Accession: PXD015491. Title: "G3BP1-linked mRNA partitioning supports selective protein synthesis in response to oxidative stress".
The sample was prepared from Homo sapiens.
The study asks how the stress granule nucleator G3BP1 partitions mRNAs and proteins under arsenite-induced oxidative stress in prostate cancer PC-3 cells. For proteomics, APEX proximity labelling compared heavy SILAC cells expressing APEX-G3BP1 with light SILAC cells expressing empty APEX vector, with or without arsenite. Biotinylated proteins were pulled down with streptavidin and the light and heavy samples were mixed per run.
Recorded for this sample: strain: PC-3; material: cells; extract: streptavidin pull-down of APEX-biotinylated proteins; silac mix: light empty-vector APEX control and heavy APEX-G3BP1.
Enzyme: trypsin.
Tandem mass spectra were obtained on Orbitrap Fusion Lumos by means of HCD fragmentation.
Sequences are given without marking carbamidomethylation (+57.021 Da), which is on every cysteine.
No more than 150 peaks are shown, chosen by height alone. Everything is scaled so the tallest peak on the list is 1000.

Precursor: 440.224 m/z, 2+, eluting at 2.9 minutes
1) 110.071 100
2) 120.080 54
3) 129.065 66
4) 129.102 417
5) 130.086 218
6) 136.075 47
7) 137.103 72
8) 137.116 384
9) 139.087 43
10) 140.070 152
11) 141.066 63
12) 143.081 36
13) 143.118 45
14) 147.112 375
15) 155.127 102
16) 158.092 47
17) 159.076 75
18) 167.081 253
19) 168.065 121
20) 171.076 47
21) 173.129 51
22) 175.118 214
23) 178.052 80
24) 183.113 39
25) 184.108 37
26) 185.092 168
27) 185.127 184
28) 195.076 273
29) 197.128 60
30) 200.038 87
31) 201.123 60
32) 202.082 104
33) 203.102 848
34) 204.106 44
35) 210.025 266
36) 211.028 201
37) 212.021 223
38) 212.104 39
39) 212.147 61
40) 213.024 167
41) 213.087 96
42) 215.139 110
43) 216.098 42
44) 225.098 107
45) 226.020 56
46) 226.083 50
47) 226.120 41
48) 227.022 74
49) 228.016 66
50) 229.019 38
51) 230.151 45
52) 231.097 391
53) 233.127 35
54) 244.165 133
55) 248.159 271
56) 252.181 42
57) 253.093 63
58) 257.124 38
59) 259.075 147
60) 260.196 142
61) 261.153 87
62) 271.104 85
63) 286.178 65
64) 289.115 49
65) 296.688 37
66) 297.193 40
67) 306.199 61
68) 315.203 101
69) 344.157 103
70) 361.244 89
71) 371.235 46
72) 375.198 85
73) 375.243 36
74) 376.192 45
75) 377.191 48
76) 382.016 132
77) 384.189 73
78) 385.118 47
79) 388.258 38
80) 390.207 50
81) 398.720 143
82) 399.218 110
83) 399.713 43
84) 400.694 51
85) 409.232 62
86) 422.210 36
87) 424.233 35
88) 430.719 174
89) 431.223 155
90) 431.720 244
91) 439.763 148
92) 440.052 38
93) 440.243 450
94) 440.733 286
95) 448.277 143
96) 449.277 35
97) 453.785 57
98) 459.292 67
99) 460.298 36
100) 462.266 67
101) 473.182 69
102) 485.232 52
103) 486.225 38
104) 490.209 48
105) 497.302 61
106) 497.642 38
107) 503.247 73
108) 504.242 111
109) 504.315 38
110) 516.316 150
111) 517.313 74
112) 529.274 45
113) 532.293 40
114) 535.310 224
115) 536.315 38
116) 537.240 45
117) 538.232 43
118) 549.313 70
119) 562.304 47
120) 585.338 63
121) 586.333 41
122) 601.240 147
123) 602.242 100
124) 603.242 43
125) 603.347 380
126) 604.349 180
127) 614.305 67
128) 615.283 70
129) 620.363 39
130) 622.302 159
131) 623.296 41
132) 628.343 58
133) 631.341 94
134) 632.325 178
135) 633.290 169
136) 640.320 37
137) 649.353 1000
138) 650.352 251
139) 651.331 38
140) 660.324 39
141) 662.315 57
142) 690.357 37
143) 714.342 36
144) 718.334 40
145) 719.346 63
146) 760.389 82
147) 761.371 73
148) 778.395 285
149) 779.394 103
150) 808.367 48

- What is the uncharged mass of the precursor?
  878.433 Da [(m/z − 1.00728) × 2].

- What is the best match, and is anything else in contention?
  TENSSLTK
Estimated probability: 99%

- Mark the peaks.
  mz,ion
147.11,y1
248.16,y2
361.24,y3
448.28,y4
535.31,y5
649.35,y6
778.40,y7
231.10,b2
129.10,y1-H2O
130.09,y1-NH3
230.15,y2-H2O
631.34,y6-H2O
632.33,y6-NH3
760.39,y7-H2O
761.37,y7-NH3
213.09,b2-H2O
203.10,a2
271.10,NSS-H2O internal
289.12,NSS internal
204.11,a2 isotope
449.28,y4 isotope
536.32,y5 isotope
650.35,y6 isotope
779.39,y7 isotope

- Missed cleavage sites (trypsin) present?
  No site was missed.

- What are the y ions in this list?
  y1, y2, y3, y4, y5, y6 and y7.